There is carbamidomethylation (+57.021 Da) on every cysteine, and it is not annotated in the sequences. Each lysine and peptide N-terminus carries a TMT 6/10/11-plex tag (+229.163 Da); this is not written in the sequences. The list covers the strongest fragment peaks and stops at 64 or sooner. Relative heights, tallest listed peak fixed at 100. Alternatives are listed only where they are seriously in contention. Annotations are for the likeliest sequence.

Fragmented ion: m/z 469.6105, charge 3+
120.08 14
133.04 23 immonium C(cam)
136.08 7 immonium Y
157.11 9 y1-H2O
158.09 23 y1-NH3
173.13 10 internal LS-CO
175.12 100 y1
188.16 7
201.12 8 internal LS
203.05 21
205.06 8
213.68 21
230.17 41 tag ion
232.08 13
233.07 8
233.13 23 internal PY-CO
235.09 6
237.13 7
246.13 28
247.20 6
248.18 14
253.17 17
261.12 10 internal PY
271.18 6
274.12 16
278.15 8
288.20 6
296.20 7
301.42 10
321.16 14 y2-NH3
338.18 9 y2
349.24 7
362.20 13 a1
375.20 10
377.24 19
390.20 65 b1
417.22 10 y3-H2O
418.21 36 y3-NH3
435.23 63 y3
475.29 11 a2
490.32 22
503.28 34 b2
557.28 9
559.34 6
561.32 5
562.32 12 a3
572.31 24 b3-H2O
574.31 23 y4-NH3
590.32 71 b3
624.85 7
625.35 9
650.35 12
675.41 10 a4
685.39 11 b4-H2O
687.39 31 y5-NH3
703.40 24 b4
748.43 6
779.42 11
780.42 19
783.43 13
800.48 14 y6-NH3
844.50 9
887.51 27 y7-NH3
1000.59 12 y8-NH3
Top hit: CLSLLRPYR - 99%
Modified residues: only the fixed ones | Molecular formula: C60[13C]4H108N17[15N]O15S | Calculated monoisotopic mass: 1405.8067 Da | Mass error: +2.1 ppm | Bonds covered: 7 of 8 | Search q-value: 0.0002 | From protein: KIF-binding protein (Kifbp, Q6ZPU9) | Residues: 117-125 | Protein's organism: Mus musculus | Neutral mass: 1405.810 Da | Order not shown by the fragments: L5-R6

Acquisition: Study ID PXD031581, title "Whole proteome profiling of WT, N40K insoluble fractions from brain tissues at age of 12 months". The sample comes from Mus musculus. Conditions of this sample: run type: fraction series; material: hippocampus; time: 12 months of age; extract: RIPA-insoluble fraction (8 M urea, 2% SDS); tmt mix: wild type and N40K transgenic; fraction: 30. Protein digestion was performed with trypsin. The spectra come from Q Exactive HF, and fragmentation was by HCD.